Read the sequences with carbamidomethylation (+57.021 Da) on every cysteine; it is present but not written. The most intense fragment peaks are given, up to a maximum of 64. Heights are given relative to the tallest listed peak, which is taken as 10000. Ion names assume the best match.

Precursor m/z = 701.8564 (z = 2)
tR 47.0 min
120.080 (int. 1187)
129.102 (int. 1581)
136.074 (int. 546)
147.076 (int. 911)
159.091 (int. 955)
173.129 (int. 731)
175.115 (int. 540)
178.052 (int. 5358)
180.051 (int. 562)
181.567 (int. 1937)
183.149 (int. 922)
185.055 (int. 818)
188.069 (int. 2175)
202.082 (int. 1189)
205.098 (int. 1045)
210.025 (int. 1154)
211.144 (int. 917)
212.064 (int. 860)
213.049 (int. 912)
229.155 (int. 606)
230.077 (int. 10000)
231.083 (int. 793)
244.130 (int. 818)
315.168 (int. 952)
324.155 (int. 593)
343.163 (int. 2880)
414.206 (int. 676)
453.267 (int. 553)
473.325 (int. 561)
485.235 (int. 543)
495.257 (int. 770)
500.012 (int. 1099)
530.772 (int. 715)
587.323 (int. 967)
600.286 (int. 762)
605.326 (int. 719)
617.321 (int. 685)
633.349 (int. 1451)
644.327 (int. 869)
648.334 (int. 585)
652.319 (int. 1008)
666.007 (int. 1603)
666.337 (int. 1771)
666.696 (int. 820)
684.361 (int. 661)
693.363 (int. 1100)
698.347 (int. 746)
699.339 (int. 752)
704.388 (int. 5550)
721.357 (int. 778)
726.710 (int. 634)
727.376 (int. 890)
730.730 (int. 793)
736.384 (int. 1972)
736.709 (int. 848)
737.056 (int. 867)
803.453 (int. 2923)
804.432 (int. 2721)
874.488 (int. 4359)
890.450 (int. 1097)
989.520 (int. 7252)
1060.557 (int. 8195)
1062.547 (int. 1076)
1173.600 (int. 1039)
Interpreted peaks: {"y4": 473.33, "y5 +C": 633.35, "y6 +A": 704.39, "y7 +V": 803.45, "y8 +A": 874.49, "y9 +D": 989.52, "y9^2": 495.26, "y10 +A": 1060.56, "y10^2": 530.77, "y11^2 +I": 587.32, "b2 +DN": 230.08, "b3 +I": 343.16, "b4 +A": 414.21, "b7 +DAV": 699.34, "b2-18": 212.06, "b2-17": 213.05, "a2": 202.08, "a3": 315.17}
Best hit: DNIADAVACAKRV
Conf.: 99%
Theoretical neutral mass: 1401.7034 Da
Matched intensity: 50%
Organism: Homo sapiens
Neutral mass: 1401.698 Da

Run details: The sample was prepared from Homo sapiens. Tear proteins reduced (DTT) and alkylated (IAA), passed through 10 kDa filter; filtrate peptides desalted on Strata-X SPE; nanoLC on Ultimate3000 with Orbitrap Eclipse, HCD-product-dependent ETD/EThcD; Byonic search. Sample conditions: material: tear fluid; extract: endogenous peptides (10 kDa filtrate). Digestion enzyme: none used. Acquisition: HCD on Orbitrap Eclipse.